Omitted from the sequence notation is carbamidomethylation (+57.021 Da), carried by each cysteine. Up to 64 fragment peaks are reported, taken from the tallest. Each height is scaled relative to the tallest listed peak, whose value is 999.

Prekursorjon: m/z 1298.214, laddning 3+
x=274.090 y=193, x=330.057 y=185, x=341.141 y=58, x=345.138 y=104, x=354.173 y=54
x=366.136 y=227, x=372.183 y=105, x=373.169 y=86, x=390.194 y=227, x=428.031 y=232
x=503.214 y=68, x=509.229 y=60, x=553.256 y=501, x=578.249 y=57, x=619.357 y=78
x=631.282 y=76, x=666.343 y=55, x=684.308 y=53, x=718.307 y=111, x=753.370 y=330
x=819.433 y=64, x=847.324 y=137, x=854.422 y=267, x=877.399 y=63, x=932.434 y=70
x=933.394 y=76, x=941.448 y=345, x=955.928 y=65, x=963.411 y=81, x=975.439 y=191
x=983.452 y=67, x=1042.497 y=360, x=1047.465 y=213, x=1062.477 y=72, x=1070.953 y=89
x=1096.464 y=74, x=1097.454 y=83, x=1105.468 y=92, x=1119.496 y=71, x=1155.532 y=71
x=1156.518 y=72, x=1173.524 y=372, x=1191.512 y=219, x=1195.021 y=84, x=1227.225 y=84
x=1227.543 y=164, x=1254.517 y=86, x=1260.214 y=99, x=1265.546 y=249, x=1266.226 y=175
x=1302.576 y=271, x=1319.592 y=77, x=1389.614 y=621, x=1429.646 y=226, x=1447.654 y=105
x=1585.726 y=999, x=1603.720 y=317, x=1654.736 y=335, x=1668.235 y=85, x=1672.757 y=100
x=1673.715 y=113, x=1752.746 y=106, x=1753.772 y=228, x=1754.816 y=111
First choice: GAESPFEEKSEKQSS(+79.97)PDQVS(+79.97)PVSEMTSTSLYQDK (90%); GAESPFEEKSEKQS(+79.97)SPDQVS(+79.97)PVSEMTSTSLYQDK (10%)
The peaks do not settle the modification site.
PTMs: phosphorylation on S15 and phosphorylation on S20; Monoisotopic mass: 3891.6323 Da; Explained intensity: 71%; Bond coverage: 21 of 33
Ions assigned (top candidate):
x=274.090 y=193 <?>, x=330.057 y=185 <?>, x=341.141 y=58 <internal PDQ>, x=345.138 y=104 <b4>, x=354.173 y=54 <?>
x=366.136 y=227 <?>, x=372.183 y=105 <y3-H2O>, x=373.169 y=86 <y3-NH3>, x=390.194 y=227 <y3>, x=428.031 y=232 <?>
x=503.214 y=68 <internal PFEE>, x=509.229 y=60 <?>, x=553.256 y=501 <y4>, x=578.249 y=57 <?>, x=619.357 y=78 <?>
x=631.282 y=76 <?>, x=666.343 y=55 <y5>, x=684.308 y=53 <?>, x=718.307 y=111 <b7>, x=753.370 y=330 <y6>
x=819.433 y=64 <?>, x=847.324 y=137 <b8>, x=854.422 y=267 <y7>, x=877.399 y=63 <y16-H3PO4^2>, x=932.434 y=70 <?>
x=933.394 y=76 <?>, x=941.448 y=345 <y8>, x=955.928 y=65 <?>, x=963.411 y=81 <?>, x=975.439 y=191 <b9>
x=983.452 y=67 <?>, x=1042.497 y=360 <y9>, x=1047.465 y=213 <y19-H3PO4^2>, x=1062.477 y=72 <b10>, x=1070.953 y=89 <b19^2>
x=1096.464 y=74 <y19^2>, x=1097.454 y=83 <?>, x=1105.468 y=92 <b20-H3PO4^2>, x=1119.496 y=71 <?>, x=1155.532 y=71 <y10-H2O>
x=1156.518 y=72 <y10-NH3>, x=1173.524 y=372 <y10>, x=1191.512 y=219 <b11>, x=1195.021 y=84 <?>, x=1227.225 y=84 <?>
x=1227.543 y=164 <?>, x=1254.517 y=86 <?>, x=1260.214 y=99 <?>, x=1265.546 y=249 <precursor-H3PO4^3>, x=1266.226 y=175 <?>
x=1302.576 y=271 <y11>, x=1319.592 y=77 <b12>, x=1389.614 y=621 <y12>, x=1429.646 y=226 <b13-H2O>, x=1447.654 y=105 <b13>
x=1585.726 y=999 <y14>, x=1603.720 y=317 <b15-H3PO4>, x=1654.736 y=335 <y15-H3PO4>, x=1668.235 y=85 <?>, x=1672.757 y=100 <?>
x=1673.715 y=113 <?>, x=1752.746 y=106 <y15>, x=1753.772 y=228 <?>, x=1754.816 y=111 <?>

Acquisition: The study's record names Macaca mulatta and Rattus norvegicus. Sample details: material: dorsolateral prefrontal cortex; time: 28.6 years of age; age group: aged; extract: heat-stable fraction, TiO2 phosphopeptide enrichment. Proteins were cut into peptides with trypsin. The instrument in this experiment was Q Exactive.